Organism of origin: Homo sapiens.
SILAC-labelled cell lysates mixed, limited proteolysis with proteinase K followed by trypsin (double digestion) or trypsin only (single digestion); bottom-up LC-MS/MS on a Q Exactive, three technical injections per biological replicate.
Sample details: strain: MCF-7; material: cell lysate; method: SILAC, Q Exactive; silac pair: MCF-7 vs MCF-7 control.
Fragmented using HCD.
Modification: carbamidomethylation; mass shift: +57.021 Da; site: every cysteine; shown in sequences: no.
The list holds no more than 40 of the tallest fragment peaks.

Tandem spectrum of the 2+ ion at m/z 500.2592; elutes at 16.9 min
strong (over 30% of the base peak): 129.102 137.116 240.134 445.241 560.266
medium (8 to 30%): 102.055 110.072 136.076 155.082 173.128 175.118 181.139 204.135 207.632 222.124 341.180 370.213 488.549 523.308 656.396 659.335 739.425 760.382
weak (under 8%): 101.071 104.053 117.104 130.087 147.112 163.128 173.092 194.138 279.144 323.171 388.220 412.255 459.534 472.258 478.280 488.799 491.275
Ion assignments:
101.071: Imm-Q
129.102: y1-H2O
130.087: y1-NH3
147.112: y1
204.135: y2
222.124: b2-H2O
240.134: b2
323.171: b3-H2O
341.180: b3
388.220: y4
445.241: y5
560.266: y6
659.335: y7
760.382: y8
Putative peptide: (pyro)-QKTVDGPSGK 99%
Mass error: +0.6 ppm
Cleavages seen: 7 of 9
Protein match: Glyceraldehyde-3-phosphate dehydrogenase (GAPDH, P04406)
Observed mass: 998.504 Da
Order not shown by the fragments: Q1-K2, P7-S8